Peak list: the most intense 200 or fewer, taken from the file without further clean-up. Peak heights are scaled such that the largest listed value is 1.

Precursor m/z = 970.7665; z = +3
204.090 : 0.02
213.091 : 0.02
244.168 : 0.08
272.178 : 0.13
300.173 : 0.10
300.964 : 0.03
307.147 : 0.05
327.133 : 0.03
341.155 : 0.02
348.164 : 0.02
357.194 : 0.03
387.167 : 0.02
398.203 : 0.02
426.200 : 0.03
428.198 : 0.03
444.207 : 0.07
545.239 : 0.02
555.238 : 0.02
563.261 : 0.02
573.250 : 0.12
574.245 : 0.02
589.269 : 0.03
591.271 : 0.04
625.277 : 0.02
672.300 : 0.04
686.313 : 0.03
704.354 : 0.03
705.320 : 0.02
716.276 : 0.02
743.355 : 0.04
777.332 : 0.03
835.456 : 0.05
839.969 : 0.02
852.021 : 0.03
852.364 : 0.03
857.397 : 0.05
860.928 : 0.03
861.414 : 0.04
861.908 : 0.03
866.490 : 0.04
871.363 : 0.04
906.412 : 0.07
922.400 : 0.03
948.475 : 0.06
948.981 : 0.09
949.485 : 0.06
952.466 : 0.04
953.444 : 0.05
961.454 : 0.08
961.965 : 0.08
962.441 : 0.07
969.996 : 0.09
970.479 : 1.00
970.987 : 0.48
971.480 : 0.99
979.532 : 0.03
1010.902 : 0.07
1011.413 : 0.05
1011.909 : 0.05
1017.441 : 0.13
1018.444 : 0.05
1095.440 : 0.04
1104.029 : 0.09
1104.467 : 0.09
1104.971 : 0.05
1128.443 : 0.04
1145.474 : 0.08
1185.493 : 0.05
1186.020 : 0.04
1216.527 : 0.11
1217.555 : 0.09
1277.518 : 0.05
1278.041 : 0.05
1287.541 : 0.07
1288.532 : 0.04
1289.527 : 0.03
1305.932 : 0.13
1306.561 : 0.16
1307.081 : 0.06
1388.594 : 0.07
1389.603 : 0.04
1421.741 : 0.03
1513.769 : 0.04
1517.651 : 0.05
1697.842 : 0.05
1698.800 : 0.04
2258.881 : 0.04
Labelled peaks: 272.178 -> a(2) | 300.173 -> b(2) | 307.147 -> y(2) | 357.194 -> b(3) | 428.198 -> WGPS internal | 444.207 -> y(3) | 555.238 -> y(4)-H2O | 573.250 -> y(4) | 704.354 -> b(6) | 743.355 -> y(6) | 857.397 -> y(7) | 922.400 -> y(16)-NH3^2 | 1010.902 -> y(17)^2 | 1017.441 -> y(8) | 1018.444 -> y(8) M+1 | 1095.440 -> y(18)-NH3^2 | 1128.443 -> y(9)-NH3 | 1145.474 -> y(9) | 1185.493 -> y(19)^2 | 1216.527 -> y(10) | 1277.518 -> y(21)^2 | 1287.541 -> y(11) | 1388.594 -> y(12) | 1389.603 -> y(12) M+1 | 1517.651 -> y(13)
Leading candidate: IWGPSYWC(+57.02)QNTETAAQC(+57.02)NAVEHC(+57.02)K
Estimated confidence: confident, 99%
Runners-up: nothing close
PTMs: carbamidomethylation on C8, carbamidomethylation on C17 and carbamidomethylation on C23; Monoisotopic mass: 2909.2320 Da; Protein match: Prosaposin (PSAP, P07602); Residues: 496-519

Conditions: This sample is of Homo sapiens origin. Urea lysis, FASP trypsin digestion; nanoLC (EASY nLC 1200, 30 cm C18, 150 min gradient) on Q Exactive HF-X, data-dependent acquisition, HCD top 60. Experimental condition: strain: HK-2; material: cells. The proteins underwent trypsin digestion. The fragmentation method was HCD.